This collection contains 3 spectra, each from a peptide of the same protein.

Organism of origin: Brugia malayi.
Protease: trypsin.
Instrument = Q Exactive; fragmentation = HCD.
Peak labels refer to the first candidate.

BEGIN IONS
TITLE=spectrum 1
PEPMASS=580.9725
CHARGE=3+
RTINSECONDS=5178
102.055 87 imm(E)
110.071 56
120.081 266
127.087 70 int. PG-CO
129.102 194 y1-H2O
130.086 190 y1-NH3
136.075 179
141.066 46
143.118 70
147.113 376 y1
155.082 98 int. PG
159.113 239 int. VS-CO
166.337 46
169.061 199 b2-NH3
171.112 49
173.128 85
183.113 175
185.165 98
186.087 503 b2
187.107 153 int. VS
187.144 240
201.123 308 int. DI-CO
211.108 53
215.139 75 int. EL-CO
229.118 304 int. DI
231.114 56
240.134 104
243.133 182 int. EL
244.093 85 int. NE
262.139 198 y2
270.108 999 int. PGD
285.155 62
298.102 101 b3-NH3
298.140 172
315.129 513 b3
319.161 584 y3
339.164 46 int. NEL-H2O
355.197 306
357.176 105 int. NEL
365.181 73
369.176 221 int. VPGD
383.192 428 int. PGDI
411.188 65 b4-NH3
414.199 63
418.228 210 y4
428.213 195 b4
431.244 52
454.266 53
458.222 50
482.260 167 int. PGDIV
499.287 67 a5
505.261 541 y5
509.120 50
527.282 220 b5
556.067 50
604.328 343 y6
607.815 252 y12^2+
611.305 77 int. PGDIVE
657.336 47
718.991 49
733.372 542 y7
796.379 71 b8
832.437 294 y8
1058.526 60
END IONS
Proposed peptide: ANELVPGDIVEVSVGDK, almost certain

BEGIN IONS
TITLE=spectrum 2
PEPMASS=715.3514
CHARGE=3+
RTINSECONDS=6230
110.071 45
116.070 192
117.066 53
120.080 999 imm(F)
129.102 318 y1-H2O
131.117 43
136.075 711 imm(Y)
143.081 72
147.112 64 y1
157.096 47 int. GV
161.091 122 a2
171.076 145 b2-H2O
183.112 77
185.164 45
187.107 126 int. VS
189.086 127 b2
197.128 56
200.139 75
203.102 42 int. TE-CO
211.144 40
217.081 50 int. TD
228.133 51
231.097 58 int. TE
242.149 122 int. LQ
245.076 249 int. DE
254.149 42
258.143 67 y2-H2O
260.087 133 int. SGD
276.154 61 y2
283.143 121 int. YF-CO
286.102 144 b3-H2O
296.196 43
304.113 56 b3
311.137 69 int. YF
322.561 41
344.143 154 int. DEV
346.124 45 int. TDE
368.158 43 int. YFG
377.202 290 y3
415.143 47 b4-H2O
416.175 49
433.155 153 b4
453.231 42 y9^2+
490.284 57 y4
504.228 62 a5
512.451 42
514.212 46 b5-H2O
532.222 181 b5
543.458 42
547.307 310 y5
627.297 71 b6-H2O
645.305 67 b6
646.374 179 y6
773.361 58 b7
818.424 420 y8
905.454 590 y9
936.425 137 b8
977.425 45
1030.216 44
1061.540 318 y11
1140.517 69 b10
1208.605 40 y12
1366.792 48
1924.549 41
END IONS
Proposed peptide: STDEVLQYFGVSGDVGLTEK, almost certain

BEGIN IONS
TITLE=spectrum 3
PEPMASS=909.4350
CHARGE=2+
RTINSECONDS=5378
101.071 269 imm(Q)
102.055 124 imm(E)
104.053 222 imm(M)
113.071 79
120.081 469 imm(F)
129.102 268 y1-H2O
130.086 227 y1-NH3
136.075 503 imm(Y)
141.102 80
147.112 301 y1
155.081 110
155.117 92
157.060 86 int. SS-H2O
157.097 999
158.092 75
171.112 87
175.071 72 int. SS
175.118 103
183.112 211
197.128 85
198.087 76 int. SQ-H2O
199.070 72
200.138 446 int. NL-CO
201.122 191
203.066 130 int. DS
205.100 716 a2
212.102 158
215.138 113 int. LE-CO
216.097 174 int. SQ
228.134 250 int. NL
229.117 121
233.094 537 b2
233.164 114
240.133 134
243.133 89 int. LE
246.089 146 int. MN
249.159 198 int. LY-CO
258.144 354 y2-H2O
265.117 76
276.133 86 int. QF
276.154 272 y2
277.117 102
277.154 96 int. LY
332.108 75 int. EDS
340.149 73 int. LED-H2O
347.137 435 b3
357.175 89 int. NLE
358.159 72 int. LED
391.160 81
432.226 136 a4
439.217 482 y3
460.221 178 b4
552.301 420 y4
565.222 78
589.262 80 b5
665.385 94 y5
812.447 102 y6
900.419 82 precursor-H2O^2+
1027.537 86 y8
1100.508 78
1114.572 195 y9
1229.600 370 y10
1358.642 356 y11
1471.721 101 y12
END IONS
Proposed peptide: TMNLEDSSQFILYEK, almost certain

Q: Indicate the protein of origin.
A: Calcium-transporting ATPase (bma-sca-1, A0A0I9R347).

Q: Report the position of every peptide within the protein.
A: STDEVLQYFGVSGDVGLTEK (8-27), ANELVPGDIVEVSVGDK (145-161), TMNLEDSSQFILYEK (577-591).

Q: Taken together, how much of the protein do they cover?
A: The peptides include 52 of the 1065 residues of the protein (5%).